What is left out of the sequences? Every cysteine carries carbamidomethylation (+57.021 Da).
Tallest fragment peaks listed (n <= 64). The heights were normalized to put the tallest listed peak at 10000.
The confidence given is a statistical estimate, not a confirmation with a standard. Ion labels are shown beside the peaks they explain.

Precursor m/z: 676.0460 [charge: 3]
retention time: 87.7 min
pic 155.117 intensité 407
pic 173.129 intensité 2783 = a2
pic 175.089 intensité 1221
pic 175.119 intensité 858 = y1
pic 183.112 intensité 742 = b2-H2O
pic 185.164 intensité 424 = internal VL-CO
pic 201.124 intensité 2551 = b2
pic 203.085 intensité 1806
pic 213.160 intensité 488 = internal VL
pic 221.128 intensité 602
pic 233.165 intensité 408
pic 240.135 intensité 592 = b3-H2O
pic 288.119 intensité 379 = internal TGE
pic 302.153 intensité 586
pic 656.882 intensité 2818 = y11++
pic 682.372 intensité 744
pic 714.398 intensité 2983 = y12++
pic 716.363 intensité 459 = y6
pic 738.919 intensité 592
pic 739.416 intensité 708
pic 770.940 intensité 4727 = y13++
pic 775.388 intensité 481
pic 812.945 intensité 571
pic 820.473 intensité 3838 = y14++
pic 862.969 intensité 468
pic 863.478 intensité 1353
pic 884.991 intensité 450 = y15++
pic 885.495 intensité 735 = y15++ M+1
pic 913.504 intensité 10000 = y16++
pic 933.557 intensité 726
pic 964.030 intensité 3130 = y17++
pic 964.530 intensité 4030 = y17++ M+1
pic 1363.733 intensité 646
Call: VTGEVLDILTRLPESVER
Probability correct: 99%
PTMs: none | Calculated monoisotopic mass: 2025.1106 Da | Precursor error: +2.7 ppm | Bonds covered: 9 of 17 | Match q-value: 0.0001 | Protein: Flotillin-1 (FLOT1, O75955) | Measured neutral mass: 2025.116 Da

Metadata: Species listed for the study: Homo sapiens and Mus musculus. Conditions of this sample: material: fetal cortex; time: third trimester; extract: postsynaptic density fraction. Proteins were proteolysed with trypsin. Fragmentation was carried out by HCD, with Q Exactive as the instrument.